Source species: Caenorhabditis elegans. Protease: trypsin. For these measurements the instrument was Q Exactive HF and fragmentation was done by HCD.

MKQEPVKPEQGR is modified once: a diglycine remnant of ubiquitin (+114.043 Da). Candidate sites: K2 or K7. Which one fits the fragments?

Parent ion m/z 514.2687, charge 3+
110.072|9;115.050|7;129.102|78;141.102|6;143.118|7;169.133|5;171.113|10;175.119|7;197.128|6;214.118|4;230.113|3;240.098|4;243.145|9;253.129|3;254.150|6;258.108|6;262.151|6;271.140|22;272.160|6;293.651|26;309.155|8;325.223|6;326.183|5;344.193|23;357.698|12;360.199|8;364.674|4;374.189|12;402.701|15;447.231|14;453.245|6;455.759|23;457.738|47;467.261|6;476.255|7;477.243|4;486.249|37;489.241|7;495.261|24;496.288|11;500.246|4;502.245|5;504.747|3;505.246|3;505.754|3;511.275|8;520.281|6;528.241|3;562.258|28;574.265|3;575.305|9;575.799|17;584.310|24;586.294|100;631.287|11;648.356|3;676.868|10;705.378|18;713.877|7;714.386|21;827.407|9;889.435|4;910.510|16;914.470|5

So it is K2: MK(+114.04)QEPVKPEQGR. Agreement with y(8) 2+ at 455.759, y(10) 2+ at 584.310 and y(6) at 714.386 is found for K2 but not for K7.

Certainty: firm, 99%
Peak labels: 175.119 = y(1) | 360.199 = y(3) | 489.241 = y(4) | 586.294 = y(5) | 293.651 = y(5) 2+ | 714.386 = y(6) | 357.698 = y(6) 2+ | 910.510 = y(8) | 455.759 = y(8) 2+ | 520.281 = y(9) 2+ | 584.310 = y(10) 2+ | 705.378 = y(11) 2+ | 374.189 = b(2) | 502.245 = b(3) | 631.287 = b(4) | 364.674 = b(5) 2+ | 827.407 = b(6) | 511.275 = y(9)-H2O 2+ | 575.305 = y(10)-H2O 2+ | 575.799 = y(10)-NH3 2+ | 169.133 = int. PV-CO | 197.128 = int. PV | 230.113 = int. QE-CO | 240.098 = int. QE-H2O | 258.108 = int. QE | 325.223 = int. PVK | 500.246 = int. K(+114.04)QE